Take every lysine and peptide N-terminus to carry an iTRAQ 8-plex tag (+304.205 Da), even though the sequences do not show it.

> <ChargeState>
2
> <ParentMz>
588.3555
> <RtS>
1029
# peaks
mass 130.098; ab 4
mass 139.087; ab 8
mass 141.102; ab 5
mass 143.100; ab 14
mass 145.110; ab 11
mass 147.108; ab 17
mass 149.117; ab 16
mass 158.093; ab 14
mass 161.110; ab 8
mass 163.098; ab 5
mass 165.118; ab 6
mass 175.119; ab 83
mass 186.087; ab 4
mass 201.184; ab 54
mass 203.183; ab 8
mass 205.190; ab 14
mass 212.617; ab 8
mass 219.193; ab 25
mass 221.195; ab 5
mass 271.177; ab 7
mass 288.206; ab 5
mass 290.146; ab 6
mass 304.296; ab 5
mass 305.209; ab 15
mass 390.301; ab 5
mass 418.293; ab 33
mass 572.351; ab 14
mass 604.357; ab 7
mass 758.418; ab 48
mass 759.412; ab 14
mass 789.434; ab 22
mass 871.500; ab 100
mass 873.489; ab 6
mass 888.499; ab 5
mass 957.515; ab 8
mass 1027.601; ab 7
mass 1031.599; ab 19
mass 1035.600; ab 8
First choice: LGEGQVIR
P(correct): 0.95
Modified residues: only the fixed ones
Elemental formula: C44[13C]7H90N15[15N]O15
Calculated mass: 1174.6977 Da
Precursor error: -1.0 ppm
Matched intensity: 56%
Backbone bonds with an ion: 5 of 7
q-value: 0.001
Species: Acanthochromis polyacanthus
Observed mass: 1174.696 Da
Identified fragments:
m/z 871.50: b6-NH3
m/z 175.12: y1
m/z 758.42: y7
m/z 418.29: b1
m/z 789.43: b5
m/z 305.21: tag ion
m/z 572.35: y5
m/z 158.09: y1-NH3
m/z 604.36: b3
m/z 271.18: y2-NH3
m/z 390.30: a1
m/z 288.21: y2
m/z 888.50: b6
m/z 186.09: int GQ

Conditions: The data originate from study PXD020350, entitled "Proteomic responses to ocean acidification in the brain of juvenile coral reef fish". Source species: Acanthochromis polyacanthus. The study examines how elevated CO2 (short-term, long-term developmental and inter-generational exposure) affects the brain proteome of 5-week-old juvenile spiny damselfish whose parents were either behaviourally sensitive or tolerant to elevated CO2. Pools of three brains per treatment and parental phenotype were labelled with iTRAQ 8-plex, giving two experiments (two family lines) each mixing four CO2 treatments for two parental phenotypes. Recorded for this sample: material: whole brain; time: juvenile, 5 weeks old; extract: protein, tryptic peptides, SCX fractionated; mixed channels: control and elevated CO2 (short-term, long-term, inter-generational) for sensitive and tolerant parental phenotypes. Protease: trypsin. Instrument used: Q Exactive HF.